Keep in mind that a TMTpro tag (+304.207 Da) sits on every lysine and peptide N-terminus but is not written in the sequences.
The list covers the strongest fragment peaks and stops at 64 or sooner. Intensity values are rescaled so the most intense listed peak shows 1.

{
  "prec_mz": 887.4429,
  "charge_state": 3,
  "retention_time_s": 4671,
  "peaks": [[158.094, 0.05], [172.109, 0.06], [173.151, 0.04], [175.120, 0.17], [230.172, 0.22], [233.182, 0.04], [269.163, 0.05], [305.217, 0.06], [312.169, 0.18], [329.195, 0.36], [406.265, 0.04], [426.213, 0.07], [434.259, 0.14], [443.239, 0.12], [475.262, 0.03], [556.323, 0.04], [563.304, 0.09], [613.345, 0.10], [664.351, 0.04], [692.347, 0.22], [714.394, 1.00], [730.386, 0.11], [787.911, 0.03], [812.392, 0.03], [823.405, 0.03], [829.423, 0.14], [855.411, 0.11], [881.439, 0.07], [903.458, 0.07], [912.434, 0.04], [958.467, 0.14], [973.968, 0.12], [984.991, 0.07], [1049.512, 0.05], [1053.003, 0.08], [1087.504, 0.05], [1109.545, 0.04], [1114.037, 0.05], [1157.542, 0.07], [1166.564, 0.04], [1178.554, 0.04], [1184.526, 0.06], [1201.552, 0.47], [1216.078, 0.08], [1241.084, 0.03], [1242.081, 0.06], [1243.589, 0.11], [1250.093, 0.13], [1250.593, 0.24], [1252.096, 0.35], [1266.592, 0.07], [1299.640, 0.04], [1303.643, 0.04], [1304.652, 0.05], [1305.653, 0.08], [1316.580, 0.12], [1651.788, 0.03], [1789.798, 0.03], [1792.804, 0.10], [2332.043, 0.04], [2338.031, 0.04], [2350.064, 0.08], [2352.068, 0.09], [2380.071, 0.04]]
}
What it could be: {"EEEYGKDNEEDTGLNPGR": 0.99}
Formula: C99[13C]14H176N26[15N]4O43
Precursor error: +7.9 ppm
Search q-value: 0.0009
Residues the ladder does not order: P16-G17
Ions assigned: y1-17 (158.094) | y1 (175.120) | cleaved tag (305.217) | y3-17 (312.169) | y3 (329.195) | a1 (406.265) | y4-17 (426.213) | b1 (434.259) | y4 (443.239) | y5 (556.323) | b2 (563.304) | y6 (613.345) | a3 (664.351) | b3 (692.347) | y7 (714.394) | b7^2 (730.386) | y8-17 (812.392) | y8 (829.423) | b4 (855.411) | prec-18^3 (881.439) | y14^2 (903.458) | b5 (912.434) | y9 (958.467) | b11^2 (973.968) | y15^2 (984.991) | y16^2 (1049.512) | b13^2 (1053.003) | y10 (1087.504) | b14^2 (1109.545) | y17^2 (1114.037) | b15^2 (1166.564) | y11-17 (1184.526) | y11 (1201.552) | y12 (1316.580)

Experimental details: Species: Mus musculus. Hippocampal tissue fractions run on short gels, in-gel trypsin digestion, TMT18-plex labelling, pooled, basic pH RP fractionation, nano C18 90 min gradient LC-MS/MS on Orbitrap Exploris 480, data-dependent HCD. Recorded for this sample: run type: fraction series; material: hippocampus; fraction: 14. The protease used was trypsin. Which instrument and fragmentation? Orbitrap Exploris 480 and HCD.